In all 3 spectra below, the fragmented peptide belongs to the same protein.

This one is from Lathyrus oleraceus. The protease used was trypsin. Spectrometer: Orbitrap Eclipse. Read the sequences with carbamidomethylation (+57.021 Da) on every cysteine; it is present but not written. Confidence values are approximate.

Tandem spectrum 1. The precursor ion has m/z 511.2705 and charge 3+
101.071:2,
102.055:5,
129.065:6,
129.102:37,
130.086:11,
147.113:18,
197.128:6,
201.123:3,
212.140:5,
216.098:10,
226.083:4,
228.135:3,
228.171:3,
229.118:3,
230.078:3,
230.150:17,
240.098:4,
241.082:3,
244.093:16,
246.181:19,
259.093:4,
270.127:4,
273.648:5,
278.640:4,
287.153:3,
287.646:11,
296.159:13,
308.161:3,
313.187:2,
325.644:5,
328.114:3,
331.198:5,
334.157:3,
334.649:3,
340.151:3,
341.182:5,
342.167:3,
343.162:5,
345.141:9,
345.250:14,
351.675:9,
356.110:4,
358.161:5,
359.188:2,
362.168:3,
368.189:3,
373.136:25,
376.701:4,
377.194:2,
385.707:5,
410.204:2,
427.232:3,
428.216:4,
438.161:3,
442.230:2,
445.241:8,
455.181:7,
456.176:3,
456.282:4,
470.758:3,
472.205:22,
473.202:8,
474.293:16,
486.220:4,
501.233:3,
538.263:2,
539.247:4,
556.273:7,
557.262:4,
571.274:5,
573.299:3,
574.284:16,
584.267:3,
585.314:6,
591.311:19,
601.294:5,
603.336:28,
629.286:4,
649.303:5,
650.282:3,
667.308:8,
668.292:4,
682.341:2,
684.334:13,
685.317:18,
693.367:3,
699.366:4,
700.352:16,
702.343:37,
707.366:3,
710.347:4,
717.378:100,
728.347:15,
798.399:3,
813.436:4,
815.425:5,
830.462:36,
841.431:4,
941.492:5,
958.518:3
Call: TKTNEQINEEVVK
Probability correct: 99%
Ions assigned: {"y(6)+": 717.378, "b(6)+": 702.343, "y(1)-H2O+": 129.102, "y(7)+": 830.462, "y(5)+": 603.336, "internal-NEE": 373.136, "internal-NEEV": 472.205, "y(2)+": 246.181, "b(6)-NH3+": 685.317, "y(1)+": 147.113, "b(2)+": 230.150, "y(4)+": 474.293, "b(5)+": 574.284, "y(6)-NH3+": 700.352, "internal-NE": 244.093, "y(3)+": 345.250, "b(6)-H2O+": 684.334, "y(1)-NH3+": 130.086, "b(5)++": 287.646, "internal-TN": 216.098, "b(6)++": 351.675, "internal-TNE": 345.141, "internal-TNEQ": 473.202, "b(4)+": 445.241, "b(5)-H2O+": 556.273, "b(6)-NH3++": 343.162, "y(8)-NH3+": 941.492, "b(2)-H2O+": 212.140, "b(7)+": 815.425, "internal-EEV": 358.161, "b(3)+": 331.198, "imm(E)": 102.055, "internal-EE": 259.093, "b(5)-NH3+": 557.262, "b(4)-NH3+": 428.216, "b(5)-H2O++": 278.640, "y(6)-H2O+": 699.366, "y(7)-NH3+": 813.436, "internal-INEE": 486.220, "y(4)-H2O+": 456.282, "internal-NE-H2O": 226.083, "y(8)-H2O++": 470.758, "internal-EEV-H2O": 340.151, "internal-EV-CO": 201.123, "y(8)+": 958.518, "y(12)-NH3++": 707.366, "internal-IN": 228.135, "b(4)-H2O+": 427.232, "internal-EE-H2O": 241.082, "internal-EV": 229.118, "b(7)-NH3+": 798.399, "y(2)-H2O+": 228.171, "imm(Q)": 101.071, "b(3)-H2O+": 313.187}

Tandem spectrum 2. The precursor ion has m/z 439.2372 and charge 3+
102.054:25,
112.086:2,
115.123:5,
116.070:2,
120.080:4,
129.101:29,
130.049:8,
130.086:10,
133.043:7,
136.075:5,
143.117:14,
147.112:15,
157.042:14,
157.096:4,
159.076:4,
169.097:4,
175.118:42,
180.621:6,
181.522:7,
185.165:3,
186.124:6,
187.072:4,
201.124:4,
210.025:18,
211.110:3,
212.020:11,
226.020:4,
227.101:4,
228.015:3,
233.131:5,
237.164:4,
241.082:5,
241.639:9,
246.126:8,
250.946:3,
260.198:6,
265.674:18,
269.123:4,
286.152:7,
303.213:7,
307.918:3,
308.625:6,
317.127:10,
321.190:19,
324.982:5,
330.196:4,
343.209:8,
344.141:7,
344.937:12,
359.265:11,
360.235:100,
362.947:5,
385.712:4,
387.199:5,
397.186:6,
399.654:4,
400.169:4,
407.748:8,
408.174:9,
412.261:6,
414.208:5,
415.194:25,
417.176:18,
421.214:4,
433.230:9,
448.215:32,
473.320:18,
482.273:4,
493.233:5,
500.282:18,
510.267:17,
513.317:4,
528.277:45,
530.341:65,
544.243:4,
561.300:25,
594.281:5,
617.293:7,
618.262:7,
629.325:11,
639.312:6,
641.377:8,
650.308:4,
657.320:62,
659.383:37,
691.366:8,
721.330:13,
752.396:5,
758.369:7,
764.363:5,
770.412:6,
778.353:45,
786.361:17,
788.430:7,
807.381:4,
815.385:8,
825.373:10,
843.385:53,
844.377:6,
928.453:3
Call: EREIEEGIGKR
Probability correct: 99%
Ions assigned: {"y(3)+": 360.235, "y(5)+": 530.341, "b(5)+": 657.320, "b(7)+": 843.385, "b(4)+": 528.277, "y(1)+": 175.118, "y(6)+": 659.383, "b(3)+": 415.194, "a(1)+": 102.054, "y(6)-H2O++": 321.190, "y(5)++": 265.674, "y(4)+": 473.320, "a(4)+": 500.282, "b(4)-H2O+": 510.267, "b(6)+": 786.361, "a(5)+": 629.325, "b(7)-H2O+": 825.373, "precursor-H2O+++": 433.230, "y(6)-H2O+": 641.377, "y(3)-NH3+": 343.209, "a(7)+": 815.385, "b(2)+": 286.152, "a(6)+": 758.369, "y(2)+": 303.213, "y(7)+": 788.430, "b(5)-H2O+": 639.312, "b(3)-H2O+": 397.186, "internal-GK": 186.124, "y(3)++": 180.621, "y(7)-H2O+": 770.412, "a(3)+": 387.199, "y(4)++": 237.164, "y(6)++": 330.196, "b(2)-NH3+": 269.123, "internal-EG-CO": 159.076, "y(7)-H2O++": 385.712, "y(5)-NH3+": 513.317, "internal-EG": 187.072, "imm(R-NH3)": 112.086}

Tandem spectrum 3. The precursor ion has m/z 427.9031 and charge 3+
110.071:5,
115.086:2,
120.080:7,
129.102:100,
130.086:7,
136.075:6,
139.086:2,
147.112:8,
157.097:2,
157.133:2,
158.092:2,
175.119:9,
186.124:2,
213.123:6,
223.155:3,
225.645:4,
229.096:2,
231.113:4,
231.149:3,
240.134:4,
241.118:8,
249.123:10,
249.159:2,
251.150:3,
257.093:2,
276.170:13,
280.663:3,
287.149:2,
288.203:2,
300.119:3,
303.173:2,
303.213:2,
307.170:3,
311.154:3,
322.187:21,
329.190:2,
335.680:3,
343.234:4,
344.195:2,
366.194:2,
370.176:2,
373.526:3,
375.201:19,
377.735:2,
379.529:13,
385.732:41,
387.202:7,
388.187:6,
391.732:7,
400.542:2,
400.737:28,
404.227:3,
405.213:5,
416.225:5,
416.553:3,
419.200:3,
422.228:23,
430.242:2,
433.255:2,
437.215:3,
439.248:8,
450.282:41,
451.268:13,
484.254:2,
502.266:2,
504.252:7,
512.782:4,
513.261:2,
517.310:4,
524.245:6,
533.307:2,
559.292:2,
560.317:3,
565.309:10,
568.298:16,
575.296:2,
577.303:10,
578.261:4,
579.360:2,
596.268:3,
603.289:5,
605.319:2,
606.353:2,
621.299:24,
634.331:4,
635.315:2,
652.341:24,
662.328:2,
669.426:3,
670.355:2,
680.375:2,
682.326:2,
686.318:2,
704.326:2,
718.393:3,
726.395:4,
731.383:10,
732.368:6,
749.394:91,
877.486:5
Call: KEFKPSDFRK
Probability correct: 99%
Ions assigned: {"y(1)-H2O+": 129.102, "y(6)+": 749.394, "y(3)+": 450.282, "y(5)+": 652.341, "precursor-NH3+++": 422.228, "y(6)++": 375.201, "b(9)++": 568.298, "internal-FK": 276.170, "y(9)++": 577.303, "y(4)+": 565.309, "y(6)-H2O+": 731.383, "y(7)++": 439.248, "y(1)+": 147.112, "b(2)-NH3+": 241.118, "imm(F)": 120.080, "b(3)-H2O+": 387.202, "y(1)-NH3+": 130.086, "y(6)-NH3+": 732.368, "b(3)-NH3+": 388.187, "internal-PSDFR": 603.289, "y(7)+": 877.486, "b(3)+": 405.213, "y(3)++": 225.645, "b(2)-H2O+": 240.134, "y(5)-H2O+": 634.331, "y(8)++": 512.782, "b(5)-NH3++": 307.170, "internal-PSD": 300.119, "y(6)-H2O++": 366.194, "b(4)+": 533.307, "b(9)-H2O++": 559.292, "internal-EFKP": 502.266, "y(3)-NH3+": 433.255, "y(5)-NH3+": 635.315, "y(7)-H2O++": 430.242, "y(2)+": 303.213}

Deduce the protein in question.
Large ribosomal subunit protein uL29c (KIW84_071468, A0A9D4ZW27, Pisum sativum).

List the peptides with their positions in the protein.
TKTNEQINEEVVK (65-77), KEFKPSDFRK (93-102), EREIEEGIGKR (116-126).

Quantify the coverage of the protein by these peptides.
Coverage = 34/166 residues = 20%.